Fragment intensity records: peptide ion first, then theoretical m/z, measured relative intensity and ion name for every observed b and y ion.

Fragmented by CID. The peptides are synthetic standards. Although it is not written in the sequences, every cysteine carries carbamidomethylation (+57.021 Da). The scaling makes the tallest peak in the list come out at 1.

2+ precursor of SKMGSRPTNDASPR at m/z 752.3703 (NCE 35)
m/z 272.1717 rel_int 0.03 id y2
m/z 359.2037 rel_int 0.02 id y3
m/z 430.2408 rel_int 0.80 id y4
m/z 579.2865 rel_int 0.02 id y11++
m/z 616.7880 rel_int 0.03 id b12++
m/z 644.8068 rel_int 0.03 id y12++
m/z 647.3293 rel_int 0.10 id b6
m/z 665.3145 rel_int 0.01 id b13++
m/z 708.8542 rel_int 0.01 id y13++
m/z 744.3821 rel_int 0.33 id b7
m/z 857.4112 rel_int 0.25 id y8
m/z 959.4727 rel_int 0.04 id b9
m/z 1074.4996 rel_int 1.00 id b10
m/z 1145.5367 rel_int 0.03 id b11
m/z 1232.5688 rel_int 0.08 id b12
m/z 1329.6216 rel_int 0.01 id b13

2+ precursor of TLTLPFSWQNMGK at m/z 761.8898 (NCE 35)
m/z 316.1867 rel_int 0.06 id b3
m/z 335.1747 rel_int 0.01 id y3
m/z 429.2708 rel_int 0.06 id b4
m/z 449.2177 rel_int 0.04 id y4
m/z 547.7581 rel_int 0.27 id y9++
m/z 577.2762 rel_int 0.04 id y5
m/z 604.3000 rel_int 0.10 id y10++
m/z 654.8239 rel_int 0.14 id y11++
m/z 673.3920 rel_int 0.03 id b6
m/z 711.3659 rel_int 0.02 id y12++
m/z 850.3876 rel_int 0.08 id y7
m/z 946.5033 rel_int 0.01 id b8
m/z 997.4560 rel_int 0.04 id y8
m/z 1074.5619 rel_int 0.02 id b9
m/z 1094.5088 rel_int 1.00 id y9
m/z 1207.5929 rel_int 0.05 id y10
m/z 1308.6405 rel_int 0.07 id y11
m/z 1319.6453 rel_int 0.02 id b11
m/z 1376.6667 rel_int 0.02 id b12

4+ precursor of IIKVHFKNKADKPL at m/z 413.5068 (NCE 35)
m/z 227.1754 rel_int 0.03 id b2
m/z 229.1547 rel_int 0.02 id y2
m/z 354.2098 rel_int 0.05 id y9+++
m/z 357.2496 rel_int 0.03 id y3
m/z 370.2378 rel_int 0.06 id b9+++
m/z 393.2294 rel_int 0.02 id y7++
m/z 393.9169 rel_int 0.04 id b10+++
m/z 399.8961 rel_int 0.02 id y10+++
m/z 432.2592 rel_int 0.01 id b11+++
m/z 432.9189 rel_int 0.05 id y11+++
m/z 457.2769 rel_int 0.01 id y8++
m/z 472.2766 rel_int 0.02 id y4
m/z 474.9575 rel_int 0.02 id b12+++
m/z 475.6173 rel_int 1.00 id y12+++
m/z 507.3084 rel_int 0.07 id b13+++
m/z 513.3120 rel_int 0.98 id y13+++
m/z 530.8111 rel_int 0.05 id y9++
m/z 543.3137 rel_int 0.03 id y5
m/z 554.8531 rel_int 0.06 id b9++
m/z 591.3977 rel_int 0.02 id b5
m/z 599.3406 rel_int 0.05 id y10++
m/z 648.8748 rel_int 0.08 id y11++
m/z 711.9326 rel_int 0.01 id b12++
m/z 712.9222 rel_int 0.01 id y12++

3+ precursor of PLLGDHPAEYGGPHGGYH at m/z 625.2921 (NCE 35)
m/z 211.1441 rel_int 0.08 id b2
m/z 285.6246 rel_int 0.02 id y5++
m/z 324.2282 rel_int 0.03 id b3
m/z 334.1510 rel_int 0.02 id y6++
m/z 362.6617 rel_int 0.03 id y7++
m/z 376.1616 rel_int 0.02 id y3
m/z 391.1725 rel_int 0.03 id y8++
m/z 401.2163 rel_int 0.02 id b8++
m/z 433.1830 rel_int 0.10 id y4
m/z 465.7376 rel_int 0.06 id b9++
m/z 472.7041 rel_int 0.14 id y9++
m/z 496.2766 rel_int 0.12 id b5
m/z 537.2254 rel_int 0.03 id y10++
m/z 547.2693 rel_int 0.01 id b10++
m/z 570.2419 rel_int 0.03 id y5
m/z 572.7440 rel_int 0.02 id y11++
m/z 575.7800 rel_int 0.01 id b11++
m/z 604.2908 rel_int 0.05 id b12++
m/z 633.3355 rel_int 0.09 id b6
m/z 667.2947 rel_int 0.06 id y6
m/z 689.7998 rel_int 0.13 id y13++
m/z 721.3466 rel_int 0.07 id b14++
m/z 724.3162 rel_int 0.06 id y7
m/z 747.3133 rel_int 0.05 id y14++
m/z 749.8573 rel_int 0.02 id b15++
m/z 775.8240 rel_int 0.38 id y15++
m/z 778.3680 rel_int 0.05 id b16++
m/z 781.3376 rel_int 0.14 id y8
m/z 801.4254 rel_int 0.01 id b8
m/z 832.3660 rel_int 1.00 id y16++
m/z 859.8997 rel_int 0.29 id b17++
m/z 888.9081 rel_int 0.17 id y17++
m/z 930.4680 rel_int 0.06 id b9
m/z 944.4009 rel_int 0.09 id y9
m/z 1073.4435 rel_int 0.05 id y10
m/z 1093.5312 rel_int 0.01 id b10
m/z 1144.4806 rel_int 0.03 id y11
m/z 1150.5527 rel_int 0.01 id b11
m/z 1207.5742 rel_int 0.02 id b12
m/z 1241.5334 rel_int 0.06 id y12

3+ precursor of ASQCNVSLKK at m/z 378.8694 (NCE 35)
m/z 147.1128 rel_int 0.02 id y1
m/z 159.0764 rel_int 0.11 id b2
m/z 238.1656 rel_int 0.04 id y4++
m/z 275.2078 rel_int 0.16 id y2
m/z 344.7213 rel_int 0.04 id y6++
m/z 388.2918 rel_int 0.03 id y3
m/z 424.7366 rel_int 0.35 id y7++
m/z 447.1656 rel_int 0.04 id b4
m/z 475.3239 rel_int 0.18 id y4
m/z 488.7658 rel_int 1.00 id y8++
m/z 494.7477 rel_int 0.03 id b9++
m/z 532.2819 rel_int 0.69 id y9++
m/z 561.2086 rel_int 0.04 id b5
m/z 660.2770 rel_int 0.02 id b6

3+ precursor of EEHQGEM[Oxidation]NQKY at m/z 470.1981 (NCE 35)
m/z 182.0812 rel_int 1.00 id y1
m/z 259.0925 rel_int 0.05 id b2
m/z 262.6086 rel_int 0.02 id b4++
m/z 276.6425 rel_int 0.10 id y4++
m/z 291.1194 rel_int 0.02 id b5++
m/z 310.1761 rel_int 0.27 id y2
m/z 350.1602 rel_int 0.66 id y5++
m/z 355.6407 rel_int 0.07 id b6++
m/z 396.1514 rel_int 0.15 id b3
m/z 414.6815 rel_int 0.05 id y6++
m/z 429.1584 rel_int 0.14 id b7++
m/z 438.2347 rel_int 0.12 id y3
m/z 443.1922 rel_int 0.86 id y7++
m/z 486.1798 rel_int 0.03 id b8++
m/z 507.2215 rel_int 0.08 id y8++
m/z 524.2100 rel_int 0.05 id b4
m/z 552.2776 rel_int 0.71 id y4
m/z 575.7509 rel_int 0.17 id y9++
m/z 581.2314 rel_int 0.03 id b5
m/z 614.2566 rel_int 0.61 id b10++
m/z 640.2722 rel_int 0.05 id y10++
m/z 699.3130 rel_int 0.31 id y5
m/z 710.2740 rel_int 0.02 id b6
m/z 857.3094 rel_int 0.02 id b7
m/z 1099.4109 rel_int 0.03 id b9

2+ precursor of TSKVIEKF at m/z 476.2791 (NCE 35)
m/z 166.0863 rel_int 0.27 id y1
m/z 189.0870 rel_int 0.14 id b2
m/z 268.6576 rel_int 0.01 id y4++
m/z 294.1812 rel_int 0.45 id y2
m/z 317.1819 rel_int 0.18 id b3
m/z 318.1918 rel_int 0.02 id y5++
m/z 382.2393 rel_int 0.92 id y6++
m/z 393.7396 rel_int 0.37 id b7++
m/z 416.2504 rel_int 0.44 id b4
m/z 423.2238 rel_int 0.29 id y3
m/z 425.7553 rel_int 0.38 id y7++
m/z 529.3344 rel_int 0.41 id b5
m/z 536.3079 rel_int 0.65 id y4
m/z 635.3763 rel_int 0.78 id y5
m/z 658.3770 rel_int 1.00 id b6
m/z 763.4713 rel_int 0.29 id y6
m/z 786.4720 rel_int 0.47 id b7
m/z 850.5033 rel_int 0.03 id y7

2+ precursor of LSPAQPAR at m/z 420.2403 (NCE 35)
m/z 201.1234 rel_int 0.04 id b2
m/z 320.1823 rel_int 1.00 id y6++
m/z 343.2088 rel_int 0.03 id y3
m/z 363.6983 rel_int 0.01 id y7++
m/z 471.2674 rel_int 0.02 id y4
m/z 497.2718 rel_int 0.02 id b5
m/z 639.3573 rel_int 0.11 id y6